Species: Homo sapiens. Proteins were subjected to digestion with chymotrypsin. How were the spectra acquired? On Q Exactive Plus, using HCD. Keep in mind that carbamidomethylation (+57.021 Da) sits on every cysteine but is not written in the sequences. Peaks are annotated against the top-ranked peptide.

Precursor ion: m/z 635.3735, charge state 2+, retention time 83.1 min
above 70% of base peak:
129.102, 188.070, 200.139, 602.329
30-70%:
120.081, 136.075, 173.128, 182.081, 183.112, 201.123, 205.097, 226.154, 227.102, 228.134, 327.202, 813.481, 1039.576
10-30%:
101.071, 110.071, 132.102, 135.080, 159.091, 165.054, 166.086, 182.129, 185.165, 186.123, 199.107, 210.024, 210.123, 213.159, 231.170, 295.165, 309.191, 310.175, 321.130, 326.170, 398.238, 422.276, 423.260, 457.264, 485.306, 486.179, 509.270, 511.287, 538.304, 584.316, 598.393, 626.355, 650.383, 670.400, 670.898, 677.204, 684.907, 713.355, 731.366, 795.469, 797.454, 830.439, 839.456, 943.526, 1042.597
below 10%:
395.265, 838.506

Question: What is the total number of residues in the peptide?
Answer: 12 residues.

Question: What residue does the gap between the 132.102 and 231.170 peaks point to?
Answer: The difference is 99.068, which corresponds to valine (V), residue mass 99.068.

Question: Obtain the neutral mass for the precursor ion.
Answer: By the relation M = (m/z − 1.00728) × 2, M is 1268.732 Da.

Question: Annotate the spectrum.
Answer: 132.102 is y1 +L; 231.170 is y2 +V; 457.264 is y4 +PE; 201.123 is b2 +SL; 485.306 is b5 +GKV; 598.393 is b6 +I; 813.481 is b8 +NT; 1039.576 is b10 +PE; 213.159 is y2-18; 183.112 is b2-18; 795.469 is b8-18; 398.238 is b8-18^2; 511.287 is b10-18^2; 173.128 is a2; 326.170 is internal PEV

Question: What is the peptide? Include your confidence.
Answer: SLGKVINTPEVL (prob. 85%) / SLGKIVNTPEVI (prob. 10%)
Likely co-fragmented peptide: QVVLVEPKTAW, charge 2, m/z 635.36; its peaks: 205.097 is y1; 228.134 is b2; 327.202 is b3; 602.329 is y5; 731.366 is y6; 830.439 is y7; 943.526 is y8; 1042.597 is y9